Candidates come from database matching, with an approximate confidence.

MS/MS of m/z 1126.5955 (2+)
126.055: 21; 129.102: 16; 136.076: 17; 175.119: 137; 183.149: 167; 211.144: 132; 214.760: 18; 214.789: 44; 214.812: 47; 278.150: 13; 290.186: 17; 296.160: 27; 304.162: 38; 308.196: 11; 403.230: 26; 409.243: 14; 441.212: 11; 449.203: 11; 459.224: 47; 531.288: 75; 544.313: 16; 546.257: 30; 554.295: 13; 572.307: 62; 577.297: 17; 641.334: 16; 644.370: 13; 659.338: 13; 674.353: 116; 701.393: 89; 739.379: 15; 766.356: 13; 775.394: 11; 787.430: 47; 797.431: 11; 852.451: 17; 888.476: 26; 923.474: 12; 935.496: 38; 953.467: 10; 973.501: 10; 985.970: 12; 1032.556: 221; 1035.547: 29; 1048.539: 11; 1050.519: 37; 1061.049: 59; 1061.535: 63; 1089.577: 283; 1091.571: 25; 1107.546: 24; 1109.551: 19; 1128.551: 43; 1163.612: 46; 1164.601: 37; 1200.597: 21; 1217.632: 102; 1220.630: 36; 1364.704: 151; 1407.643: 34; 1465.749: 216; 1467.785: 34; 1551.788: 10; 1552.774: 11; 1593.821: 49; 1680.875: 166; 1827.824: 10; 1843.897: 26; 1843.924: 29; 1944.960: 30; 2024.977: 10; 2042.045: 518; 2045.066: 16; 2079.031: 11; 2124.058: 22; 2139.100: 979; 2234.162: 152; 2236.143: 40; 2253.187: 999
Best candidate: IPPTYSKTFQGPPHGIQVER
Conf.: 99%
Bond coverage: 18 of 19 | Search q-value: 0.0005
Marked peaks: [(175.12, "y1 +R"), (304.16, "y2 +E"), (403.23, "y3 +V"), (531.29, "y4 +Q"), (644.37, "y5 +I"), (701.39, "y6 +G"), (935.50, "y8 +PH"), (1032.56, "y9 +P"), (1089.58, "y10 +G"), (1217.63, "y11 +Q"), (1364.70, "y12 +F"), (1465.75, "y13 +T"), (797.43, "y14 2+ +K"), (1680.88, "y15 +S"), (1843.92, "y16 +Y"), (2042.05, "y18 +PT"), (2139.10, "y19 +P"), (211.14, "b2 +IP"), (308.20, "b3 +P"), (409.24, "b4 +T"), (572.31, "b5 +Y"), (659.34, "b6 +S"), (787.43, "b7 +K"), (888.48, "b8 +T"), (1035.55, "b9 +F"), (1163.61, "b10 +Q"), (1220.63, "b11 +G"), (1551.79, "b14 +PPH"), (1200.60, "y11-NH3"), (1061.05, "y19-H2O 2+"), (1061.54, "y19-NH3 2+"), (290.19, "b3-H2O"), (554.30, "b5-H2O"), (641.33, "b6-H2O"), (852.45, "b16-H2O 2+"), (183.15, "a2"), (544.31, "a5"), (278.15, "internal PPT-H2O"), (296.16, "internal PPT"), (449.20, "internal PTYS"), (459.22, "internal PPTY"), (546.26, "internal PPTYS"), (577.30, "internal PTYSK"), (674.35, "internal PPTYSK"), (136.08, "Imm-Y")]

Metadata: The origin of the sample is Brachypodium distachyon. Sample details: material: leaf; health: healthy; extract: co-immunoprecipitation eluate, in-gel trypsin digest. Cleavage enzyme: trypsin. Analysis was carried out on Q Exactive HF. Note that fragments of known charge are reported as if singly charged.